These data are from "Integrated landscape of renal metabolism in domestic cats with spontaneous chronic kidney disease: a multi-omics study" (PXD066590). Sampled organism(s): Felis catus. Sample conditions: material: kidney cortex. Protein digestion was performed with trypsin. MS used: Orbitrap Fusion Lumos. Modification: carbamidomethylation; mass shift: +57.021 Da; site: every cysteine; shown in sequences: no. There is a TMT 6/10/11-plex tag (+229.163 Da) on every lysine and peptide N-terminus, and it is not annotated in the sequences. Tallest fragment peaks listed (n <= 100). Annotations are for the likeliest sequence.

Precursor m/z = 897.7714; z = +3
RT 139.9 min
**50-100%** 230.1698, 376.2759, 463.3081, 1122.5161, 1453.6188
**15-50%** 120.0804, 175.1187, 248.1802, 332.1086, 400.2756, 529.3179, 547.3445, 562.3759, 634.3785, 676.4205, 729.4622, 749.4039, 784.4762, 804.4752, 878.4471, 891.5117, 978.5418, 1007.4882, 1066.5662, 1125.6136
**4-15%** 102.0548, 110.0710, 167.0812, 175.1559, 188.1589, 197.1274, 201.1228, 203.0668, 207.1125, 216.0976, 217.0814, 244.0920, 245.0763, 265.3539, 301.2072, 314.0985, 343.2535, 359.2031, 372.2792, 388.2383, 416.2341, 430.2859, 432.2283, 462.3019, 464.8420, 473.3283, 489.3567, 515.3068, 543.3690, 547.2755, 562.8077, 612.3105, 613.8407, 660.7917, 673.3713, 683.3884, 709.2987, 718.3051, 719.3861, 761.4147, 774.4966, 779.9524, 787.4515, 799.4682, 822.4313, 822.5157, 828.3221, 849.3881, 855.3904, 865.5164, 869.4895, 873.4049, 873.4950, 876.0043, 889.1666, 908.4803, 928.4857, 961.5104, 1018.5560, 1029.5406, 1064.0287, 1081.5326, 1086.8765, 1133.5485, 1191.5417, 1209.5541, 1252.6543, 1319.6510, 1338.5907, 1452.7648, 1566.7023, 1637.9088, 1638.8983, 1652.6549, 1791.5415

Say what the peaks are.
immonium E 102.0548
immonium F 120.0804
SD internal 203.0668
SQ internal 216.0976
SE internal 217.0814
whole tag 230.1698
DE internal 245.0763
SDE-H2O internal 314.0985
SDE internal 332.1086
a(2) 372.2792
y(1) 376.2759
b(2) 400.2756
y(2) 463.3081
b(3) 547.3445
y(3) 562.3759
b(4) 634.3785
y(4) 676.4205
b(5) 749.4039
y(5)-NH3 787.4515
y(5) 804.4752
y(6)-H2O 873.4950
b(6) 878.4471
y(6) 891.5117
y(7)-NH3 961.5104
y(7) 978.5418
b(7) 1007.4882
b(8) 1122.5161
y(8) 1125.6136
b(9)-H2O 1191.5417
b(9) 1209.5541
b(10) 1338.5907
b(11) 1453.6188
b(12) 1566.7023

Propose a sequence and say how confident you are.
GLFSDEEDSEDLFSSQNVSK, 99%

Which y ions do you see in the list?
y1, y2, y3, y4, y5, y6, y7 and y8.

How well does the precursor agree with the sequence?
The deviation from the calculated m/z of 897.7728 is -1.5 ppm.